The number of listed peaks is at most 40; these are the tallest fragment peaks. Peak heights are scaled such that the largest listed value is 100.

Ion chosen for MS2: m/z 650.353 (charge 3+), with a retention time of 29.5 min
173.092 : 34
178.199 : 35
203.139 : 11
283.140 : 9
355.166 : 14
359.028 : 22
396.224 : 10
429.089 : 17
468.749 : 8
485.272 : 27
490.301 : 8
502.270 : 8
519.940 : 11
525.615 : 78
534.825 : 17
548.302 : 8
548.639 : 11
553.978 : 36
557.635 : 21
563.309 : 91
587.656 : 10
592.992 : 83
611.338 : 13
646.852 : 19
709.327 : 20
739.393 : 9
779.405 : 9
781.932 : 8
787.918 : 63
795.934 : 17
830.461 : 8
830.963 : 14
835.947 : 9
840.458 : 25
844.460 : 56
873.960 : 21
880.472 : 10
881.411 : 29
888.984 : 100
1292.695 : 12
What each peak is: b2 (173.092); y2 (203.139); int. PNA (283.140); int. IPNA (396.224); y5 (485.272); y10^2+ (534.825); y16^3+ (592.992); int. PPNRED (709.327); y15^2+ (840.458); b16^2+ (873.960); y16-NH3^2+ (880.472); b8 (881.411); y16^2+ (888.984)
Putative IDs: {"ATPPNREDVKDKIPNAIA": "good, 90%"}
Modified residues: none
Bond coverage: 5 of 17
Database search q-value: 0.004
Neutral mass: 1948.037 Da
Order taken from the database: A1-T2, P4-D8, V9-I13, P14-A16, I17-A18

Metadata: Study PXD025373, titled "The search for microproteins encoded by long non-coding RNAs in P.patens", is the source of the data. This one is from Physcomitrium patens. Peptidomic mass spectrometry of the moss Physcomitrella patens was used to validate translation of small open reading frames predicted in long non-coding RNAs. Sample conditions: material: gametophore; extract: endogenous peptides. Undigested sample; no protease applied. The spectra come from Q Exactive HF, and fragmentation was by HCD.